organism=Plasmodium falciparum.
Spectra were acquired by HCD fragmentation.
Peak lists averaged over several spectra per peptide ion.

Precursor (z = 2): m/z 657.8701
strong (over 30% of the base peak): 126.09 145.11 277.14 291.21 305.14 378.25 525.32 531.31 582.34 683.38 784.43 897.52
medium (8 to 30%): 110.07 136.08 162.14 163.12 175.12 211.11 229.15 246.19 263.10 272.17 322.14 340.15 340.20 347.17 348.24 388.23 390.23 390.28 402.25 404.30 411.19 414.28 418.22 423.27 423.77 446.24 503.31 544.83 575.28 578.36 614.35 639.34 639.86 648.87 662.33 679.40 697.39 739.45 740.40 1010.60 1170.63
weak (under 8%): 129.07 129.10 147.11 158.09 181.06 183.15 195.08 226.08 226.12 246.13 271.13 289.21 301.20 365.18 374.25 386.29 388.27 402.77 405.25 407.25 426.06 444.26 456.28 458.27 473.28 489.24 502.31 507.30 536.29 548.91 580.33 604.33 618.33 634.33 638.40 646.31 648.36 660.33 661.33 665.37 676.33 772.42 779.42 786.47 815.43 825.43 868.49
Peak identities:
291.21	y1
378.25	y2
525.32	y3
582.34	y4
683.38	y5
784.43	y6
897.52	y7
1010.60	y8
305.14	b1
418.22	b2
531.31	b3
665.37	y5-H2O
614.35	b4-H2O
772.42	b6-H2O
277.14	a1
390.23	a2
503.31	a3
648.87	parent-H2O^2+
145.11	cleaved tag
Likeliest peptide: (+144.10)-C(+57.02)ILTTGFSK(+144.10)
Confidence: 99%
Mods: an iTRAQ 4-plex tag on the N-terminus, carbamidomethylation on C1 and an iTRAQ 4-plex tag on K9 | Share of listed intensity explained: 50% | Bond coverage: 8 of 8